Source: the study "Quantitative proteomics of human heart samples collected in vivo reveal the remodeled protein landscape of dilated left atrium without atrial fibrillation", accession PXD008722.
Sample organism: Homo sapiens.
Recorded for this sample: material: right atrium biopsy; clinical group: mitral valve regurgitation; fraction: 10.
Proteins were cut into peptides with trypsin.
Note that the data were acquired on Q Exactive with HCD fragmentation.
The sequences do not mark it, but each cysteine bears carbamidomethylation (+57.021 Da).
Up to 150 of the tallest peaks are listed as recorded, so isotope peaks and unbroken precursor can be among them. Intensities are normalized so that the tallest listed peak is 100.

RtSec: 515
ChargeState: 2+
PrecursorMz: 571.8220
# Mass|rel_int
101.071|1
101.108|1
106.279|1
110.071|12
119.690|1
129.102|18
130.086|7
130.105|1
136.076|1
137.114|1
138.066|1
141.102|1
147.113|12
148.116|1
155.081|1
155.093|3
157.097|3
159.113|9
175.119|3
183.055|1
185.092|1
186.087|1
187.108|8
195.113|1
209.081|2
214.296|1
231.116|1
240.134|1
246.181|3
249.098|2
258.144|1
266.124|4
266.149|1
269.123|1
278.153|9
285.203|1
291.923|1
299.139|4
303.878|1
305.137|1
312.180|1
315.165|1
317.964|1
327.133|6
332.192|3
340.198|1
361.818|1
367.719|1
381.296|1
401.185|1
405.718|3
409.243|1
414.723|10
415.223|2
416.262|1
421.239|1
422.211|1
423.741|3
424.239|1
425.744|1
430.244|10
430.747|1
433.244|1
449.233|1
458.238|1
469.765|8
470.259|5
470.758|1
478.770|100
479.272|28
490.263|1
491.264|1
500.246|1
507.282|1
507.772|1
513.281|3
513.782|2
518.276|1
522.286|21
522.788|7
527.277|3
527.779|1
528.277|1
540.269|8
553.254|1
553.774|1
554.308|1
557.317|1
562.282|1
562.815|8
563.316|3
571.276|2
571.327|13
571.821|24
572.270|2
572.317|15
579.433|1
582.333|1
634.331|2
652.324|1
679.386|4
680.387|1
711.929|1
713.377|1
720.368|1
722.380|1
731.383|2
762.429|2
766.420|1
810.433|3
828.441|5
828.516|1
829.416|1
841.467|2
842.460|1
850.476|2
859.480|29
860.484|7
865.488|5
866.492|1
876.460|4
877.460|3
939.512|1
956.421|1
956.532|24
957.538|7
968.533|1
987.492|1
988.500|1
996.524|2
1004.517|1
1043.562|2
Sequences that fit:
#1 VSPPKRAEMK - very strong
Molecular formula: C49H87N15O14S
Monoisotopic mass: 1141.6278 Da
Mass error: +1.5 ppm
Bond coverage: 7 of 9
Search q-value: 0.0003
Precursor neutral mass: 1141.629 Da
Order taken from the database: R6-E8
Annotated peaks: 101.108 [imm(K)]; 129.102 [y1-H2O]; 130.086 [y1-NH3]; 130.105 [y1-H2O 13C]; 147.113 [y1]; 148.116 [y1 13C]; 157.097 [int(SP-CO)]; 159.113 [a2]; 185.092 [int(SP)]; 187.108 [b2]; 195.113 [int(PP)]; 266.149 [b3-H2O]; 278.153 [y2]; 285.203 [int(KR)]; 421.239 [y7-H2O^2+]; 430.244 [y7^2+]; 430.747 [y7^2+ 13C]; 433.244 [b8^2+]; 469.765 [y8-H2O^2+]; 470.259 [y8-NH3^2+]; 470.758 [y8-NH3^2+ 13C]; 478.770 [y8^2+]; 479.272 [y8^2+ 13C]; 513.281 [y9-H2O^2+]; 513.782 [y9-H2O^2+ 13C]; 522.286 [y9^2+]; 522.788 [y9^2+ 13C]; 562.815 [parent-H2O^2+]; 563.316 [parent-H2O^2+ 13C]; 571.821 [parent^2+]; 572.317 [parent^2+ 13C]; 582.333 [int(PKRAE)]; 634.331 [y5]; 679.386 [int(PPKRAE)]; 680.387 [int(PPKRAE) 13C]; 713.377 [int(PKRAEM)]; 762.429 [y6]; 841.467 [y7-H2O]; 842.460 [y7-NH3]; 859.480 [y7]; 860.484 [y7 13C]; 865.488 [b8]; 866.492 [b8 13C]; 939.512 [y8-NH3]; 956.532 [y8]; 957.538 [y8 13C]; 968.533 [a9]; 996.524 [b9]; 1043.562 [y9]